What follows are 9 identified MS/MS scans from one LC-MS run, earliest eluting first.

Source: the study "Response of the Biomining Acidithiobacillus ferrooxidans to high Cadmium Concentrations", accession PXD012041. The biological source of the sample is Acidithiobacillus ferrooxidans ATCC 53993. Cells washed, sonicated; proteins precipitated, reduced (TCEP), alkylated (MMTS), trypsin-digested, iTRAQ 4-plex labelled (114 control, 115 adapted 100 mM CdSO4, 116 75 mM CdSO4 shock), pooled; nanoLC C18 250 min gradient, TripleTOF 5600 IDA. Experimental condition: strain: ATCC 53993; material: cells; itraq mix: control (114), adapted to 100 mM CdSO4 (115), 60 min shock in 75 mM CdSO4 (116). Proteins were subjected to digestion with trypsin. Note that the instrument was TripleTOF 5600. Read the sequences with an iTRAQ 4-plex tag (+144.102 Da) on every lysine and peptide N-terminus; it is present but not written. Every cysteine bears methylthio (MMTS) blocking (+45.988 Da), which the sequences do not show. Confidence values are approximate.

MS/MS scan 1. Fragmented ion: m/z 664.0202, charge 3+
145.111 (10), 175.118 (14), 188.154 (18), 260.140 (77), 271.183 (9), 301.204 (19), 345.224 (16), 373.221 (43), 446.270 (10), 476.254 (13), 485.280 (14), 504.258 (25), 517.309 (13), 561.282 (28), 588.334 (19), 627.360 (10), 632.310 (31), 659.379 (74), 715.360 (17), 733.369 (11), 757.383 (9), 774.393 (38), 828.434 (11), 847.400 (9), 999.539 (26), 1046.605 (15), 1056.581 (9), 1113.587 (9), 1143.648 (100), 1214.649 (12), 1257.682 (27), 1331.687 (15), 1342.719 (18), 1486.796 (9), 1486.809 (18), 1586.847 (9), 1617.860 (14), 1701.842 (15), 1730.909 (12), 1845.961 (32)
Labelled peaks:
y1: 175.118
b1: 260.140
a2: 345.224
b2: 373.221
y4: 446.270
int. PKD: 485.280
b3: 504.258
y5: 517.309
b4: 561.282
int. PKDAA: 627.360
b5: 632.310
y7: 659.379
b6-H2O: 715.360
b6: 733.369
y8-NH3: 757.383
b7: 847.400
y9: 1046.605
y10: 1143.648
y11: 1257.682
b10: 1331.687
y14: 1486.809
y15: 1617.860
y16: 1730.909
Top hit: DLMGATNPKDAAAGTIR, 99%
PTMs: only the fixed ones; Mass error: -8.5 ppm; Explained intensity: 69%; Precursor neutral mass: 1989.039 Da; Order taken from the database: K9-D10, G14-I16

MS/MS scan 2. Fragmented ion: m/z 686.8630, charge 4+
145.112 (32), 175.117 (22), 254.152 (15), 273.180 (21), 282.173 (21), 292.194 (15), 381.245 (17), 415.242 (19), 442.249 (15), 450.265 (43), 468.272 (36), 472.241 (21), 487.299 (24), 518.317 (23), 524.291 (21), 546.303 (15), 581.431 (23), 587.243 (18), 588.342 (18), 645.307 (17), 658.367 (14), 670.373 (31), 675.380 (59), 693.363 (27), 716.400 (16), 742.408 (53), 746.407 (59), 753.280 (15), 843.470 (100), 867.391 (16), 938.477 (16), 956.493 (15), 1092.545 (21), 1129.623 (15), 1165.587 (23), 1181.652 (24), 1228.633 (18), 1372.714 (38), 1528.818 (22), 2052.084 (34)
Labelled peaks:
y1: 175.117
int. PGV: 254.152
b1: 282.173
b3-H2O: 450.265
b3: 468.272
y4: 487.299
int. PGVNR: 524.291
y5: 588.342
y6: 675.380
y7: 746.407
y8: 843.470
y15: 1528.818
y20: 2052.084
Top hit: HVSPQPGVNRPPYGLGTPASTLQAR, 90%
PTMs: only the fixed ones; Mass error: -15.0 ppm; Explained intensity: 45%; Precursor neutral mass: 2743.423 Da; Order taken from the database: V2-S3, P4-Q5, P6-R10, P11-T17, L22-A24

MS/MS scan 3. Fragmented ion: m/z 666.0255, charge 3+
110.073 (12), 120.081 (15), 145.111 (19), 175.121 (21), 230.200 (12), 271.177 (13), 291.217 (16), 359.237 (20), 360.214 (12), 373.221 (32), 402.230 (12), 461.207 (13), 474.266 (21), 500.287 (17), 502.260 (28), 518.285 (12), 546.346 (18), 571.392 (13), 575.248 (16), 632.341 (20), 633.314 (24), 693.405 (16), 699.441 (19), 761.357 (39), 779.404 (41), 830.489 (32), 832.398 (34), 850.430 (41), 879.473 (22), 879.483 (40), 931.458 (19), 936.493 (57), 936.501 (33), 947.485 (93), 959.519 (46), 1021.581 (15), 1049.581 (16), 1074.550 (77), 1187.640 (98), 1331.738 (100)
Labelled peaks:
Imm-F: 120.081
cleaved tag: 145.111
y1: 175.121
y2-NH3: 271.177
y3: 359.237
y4: 474.266
b2: 546.346
y6: 632.341
b3: 693.405
y7: 779.404
y8: 850.430
b5: 879.483
b6: 936.501
y9: 947.485
b7: 1049.581
Top hit: KEFADGIPAFGTDALR, 99%
PTMs: only the fixed ones; Mass error: -6.1 ppm; Explained intensity: 36%; Precursor neutral mass: 1995.055 Da; Order taken from the database: K1-E2, A4-D5, G11-T12, A14-L15

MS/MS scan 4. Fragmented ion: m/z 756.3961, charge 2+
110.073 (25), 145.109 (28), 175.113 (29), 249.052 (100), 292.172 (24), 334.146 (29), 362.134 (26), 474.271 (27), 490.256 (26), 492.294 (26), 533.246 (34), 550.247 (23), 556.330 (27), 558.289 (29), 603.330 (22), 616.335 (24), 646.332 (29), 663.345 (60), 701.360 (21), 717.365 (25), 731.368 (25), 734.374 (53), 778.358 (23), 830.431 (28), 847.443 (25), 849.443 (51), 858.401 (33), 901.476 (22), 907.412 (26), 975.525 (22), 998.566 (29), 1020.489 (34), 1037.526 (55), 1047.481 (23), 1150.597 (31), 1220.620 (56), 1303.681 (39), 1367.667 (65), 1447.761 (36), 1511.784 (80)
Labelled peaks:
cleaved tag: 145.109
b1: 292.172
b3: 492.294
y4-NH3: 533.246
y9-H2O^2: 558.289
y5-NH3: 646.332
y5: 663.345
y6: 778.358
b6: 849.443
y7: 907.412
y8: 1020.489
y10: 1220.620
prec: 1511.784
Top hit: FSILEDIPYDR, 99%
PTMs: only the fixed ones; Mass error: -0.9 ppm; Explained intensity: 36%; Precursor neutral mass: 1510.778 Da; Order taken from the database: S2-I3, I7-R11

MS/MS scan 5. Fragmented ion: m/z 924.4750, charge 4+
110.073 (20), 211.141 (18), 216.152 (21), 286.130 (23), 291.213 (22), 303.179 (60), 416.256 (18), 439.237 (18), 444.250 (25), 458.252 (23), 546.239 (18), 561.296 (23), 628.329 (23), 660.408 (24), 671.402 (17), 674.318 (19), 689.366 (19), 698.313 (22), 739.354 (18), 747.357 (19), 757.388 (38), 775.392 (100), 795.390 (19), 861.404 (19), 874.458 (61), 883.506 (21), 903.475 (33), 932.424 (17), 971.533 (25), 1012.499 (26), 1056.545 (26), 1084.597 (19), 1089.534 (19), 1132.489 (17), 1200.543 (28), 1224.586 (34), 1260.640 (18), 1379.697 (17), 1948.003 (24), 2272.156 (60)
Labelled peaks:
Imm-H: 110.073
y2: 303.179
b6-H2O: 757.388
b6: 775.392
b7: 874.458
b8: 971.533
y8: 1012.499
b9: 1084.597
y10: 1224.586
y19: 2272.156
Top hit: AIETTDVPIMAHPLDLDQPLRPDMVVHQDQR, 90%
PTMs: only the fixed ones; Mass error: -0.5 ppm; Explained intensity: 41%; Precursor neutral mass: 3693.871 Da; Order taken from the database: A1-D6, M10-H12, P13-R21, P22-D23, M24-D29, Q30-R31

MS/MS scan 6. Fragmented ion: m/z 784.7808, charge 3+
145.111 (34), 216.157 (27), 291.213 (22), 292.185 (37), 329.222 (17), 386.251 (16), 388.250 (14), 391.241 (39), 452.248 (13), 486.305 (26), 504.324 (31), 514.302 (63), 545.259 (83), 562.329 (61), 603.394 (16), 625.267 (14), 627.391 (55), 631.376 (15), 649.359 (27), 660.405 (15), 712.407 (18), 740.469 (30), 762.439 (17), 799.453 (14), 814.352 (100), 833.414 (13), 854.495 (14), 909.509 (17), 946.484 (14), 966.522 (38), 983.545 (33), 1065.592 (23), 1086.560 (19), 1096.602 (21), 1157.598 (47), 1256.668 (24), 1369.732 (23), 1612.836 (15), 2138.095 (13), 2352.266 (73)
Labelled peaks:
b3: 386.251
b4: 514.302
y5: 545.259
b5: 627.391
b6: 740.469
y8: 814.352
b8-NH3: 966.522
b8: 983.545
y9: 1086.560
y10: 1157.598
y11: 1256.668
y12: 1369.732
y14: 1612.836
Top hit: ALGQILNELVAKPGDSREPG, 90%
PTMs: only the fixed ones; Mass error: +6.5 ppm; Explained intensity: 46%; Precursor neutral mass: 2351.321 Da; Order taken from the database: A1-G3, N7-E8, P13-D15, S16-G20

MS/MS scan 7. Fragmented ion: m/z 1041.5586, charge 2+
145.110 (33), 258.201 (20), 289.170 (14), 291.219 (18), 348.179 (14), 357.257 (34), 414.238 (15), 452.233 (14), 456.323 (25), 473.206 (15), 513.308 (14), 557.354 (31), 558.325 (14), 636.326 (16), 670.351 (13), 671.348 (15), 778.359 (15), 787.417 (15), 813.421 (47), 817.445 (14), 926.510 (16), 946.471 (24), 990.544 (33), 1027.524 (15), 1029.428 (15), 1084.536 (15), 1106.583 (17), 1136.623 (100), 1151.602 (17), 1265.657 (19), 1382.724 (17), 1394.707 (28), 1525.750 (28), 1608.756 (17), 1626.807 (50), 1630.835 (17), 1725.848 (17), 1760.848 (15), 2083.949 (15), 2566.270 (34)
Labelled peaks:
b2: 357.257
b3: 456.323
y7: 813.421
b6: 817.445
y8: 926.510
y10: 1136.623
y11: 1265.657
y12: 1394.707
y13: 1525.750
y14-H2O: 1608.756
y14: 1626.807
y15: 1725.848
Top hit: IVVTMEEPLLPVVNDNR, 99%
PTMs: only the fixed ones; Mass error: -13.7 ppm; Explained intensity: 44%; Precursor neutral mass: 2081.103 Da; Order taken from the database: I1-V2, P8-L9, P11-R17

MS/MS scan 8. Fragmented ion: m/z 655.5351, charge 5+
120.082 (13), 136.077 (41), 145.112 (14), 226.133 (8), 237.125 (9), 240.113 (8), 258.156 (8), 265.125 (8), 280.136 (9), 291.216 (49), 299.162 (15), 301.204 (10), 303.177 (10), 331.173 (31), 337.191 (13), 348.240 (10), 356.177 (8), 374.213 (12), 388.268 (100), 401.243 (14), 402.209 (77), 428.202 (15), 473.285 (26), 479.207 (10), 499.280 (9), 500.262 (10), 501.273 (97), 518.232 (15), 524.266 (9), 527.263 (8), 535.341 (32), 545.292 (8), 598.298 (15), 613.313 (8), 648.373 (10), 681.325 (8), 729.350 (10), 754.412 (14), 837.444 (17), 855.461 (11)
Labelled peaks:
Imm-F: 120.082
Imm-Y: 136.077
y1: 291.216
a2: 303.177
b2: 331.173
a3: 374.213
y2: 388.268
b3: 402.209
a4: 473.285
b4: 501.273
y3: 535.341
int. PGVTYY: 681.325
b7: 754.412
b8-H2O: 837.444
b8: 855.461
Top hit: GEAVPGVTYYIQGAYDEAGLGNANALFPK, 90%
PTMs: only the fixed ones; Mass error: -6.3 ppm; Explained intensity: 67%; Precursor neutral mass: 3272.639 Da; Order taken from the database: G1-E2, P5-V7, Y9-L26

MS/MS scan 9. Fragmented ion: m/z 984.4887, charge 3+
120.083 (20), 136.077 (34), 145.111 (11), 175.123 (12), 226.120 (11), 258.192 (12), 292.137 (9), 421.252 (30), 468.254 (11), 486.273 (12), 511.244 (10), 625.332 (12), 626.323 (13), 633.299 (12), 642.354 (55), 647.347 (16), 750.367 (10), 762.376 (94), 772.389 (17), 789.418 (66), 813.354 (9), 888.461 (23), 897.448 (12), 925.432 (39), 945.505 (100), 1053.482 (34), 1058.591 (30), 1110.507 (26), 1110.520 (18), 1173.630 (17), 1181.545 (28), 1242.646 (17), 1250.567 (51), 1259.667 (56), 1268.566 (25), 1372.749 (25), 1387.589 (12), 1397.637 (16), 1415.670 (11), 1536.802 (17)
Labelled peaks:
Imm-F: 120.083
Imm-Y: 136.077
b1: 258.192
b2: 421.252
y5-NH3: 625.332
y5: 642.354
b4: 647.347
b5: 762.376
y6-NH3: 772.389
y6: 789.418
b6: 925.432
y8: 945.505
b7: 1053.482
y9: 1058.591
b8: 1110.520
b9: 1181.545
y11-NH3: 1242.646
b10-H2O: 1250.567
y11: 1259.667
b10: 1268.566
y12: 1372.749
b11-H2O: 1397.637
b11: 1415.670
Top hit: IYPEDYQGASFYLSNLGVFPQIER selected as M+1, 90%
PTMs: only the fixed ones; Explained intensity: 78%; Precursor neutral mass: 2950.444 Da (M+1 peak); Order taken from the database: P3-E4, S14-N15, G17-V18, P20-R24